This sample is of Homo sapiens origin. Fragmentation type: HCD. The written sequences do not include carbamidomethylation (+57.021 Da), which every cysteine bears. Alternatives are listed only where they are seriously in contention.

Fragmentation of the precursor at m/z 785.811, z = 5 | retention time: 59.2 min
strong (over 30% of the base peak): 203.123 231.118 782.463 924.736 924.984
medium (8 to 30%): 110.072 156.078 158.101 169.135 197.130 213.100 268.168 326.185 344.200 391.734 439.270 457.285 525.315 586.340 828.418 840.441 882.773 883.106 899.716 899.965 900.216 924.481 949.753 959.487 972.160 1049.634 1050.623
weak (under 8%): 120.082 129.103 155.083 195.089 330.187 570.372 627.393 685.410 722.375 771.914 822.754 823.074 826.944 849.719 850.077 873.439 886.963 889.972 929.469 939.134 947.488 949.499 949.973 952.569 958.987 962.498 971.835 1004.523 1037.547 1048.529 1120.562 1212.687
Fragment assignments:
- y_1+ +H, 156.078
- y_2+ +G, 213.100
- y_3+ +L, 326.185
- y_4+ +L, 439.270
- y_5+ +F, 586.340
- y_6+ +V, 685.410
- y_7+ +P, 782.463
- y_7++, 391.734
- y_9+ +GL, 952.569
- y_10++ +P, 525.315
- y_11+ +Y, 1212.687
- y_17++, 958.987
- b_2+ +MV, 231.118
- b_3+ +V, 330.187
- b_15++, 886.963
- b_27+++, 1048.529
- y_2-H2O+, 195.089
- a_2+, 203.123
- internal PG, 155.083
- internal PV-CO, 169.135
- internal PV, 197.130
- internal PGL, 268.168
- internal PVF, 344.200
- internal LPVF, 457.285
- internal PVFLL, 570.372
- internal PVFLLG, 627.393
- imm H, 110.072
- imm F, 120.082
- y_17++ 13C, 959.487
Possible sequences:
1. MVVSDFHVFVRDVLQHVDSMQKDYPGLPVFLLGH, strong, 90%
Mods: none
Formula: C181H274N46O48S2
Share of listed intensity explained: 55%
Observed mass: 3924.019 Da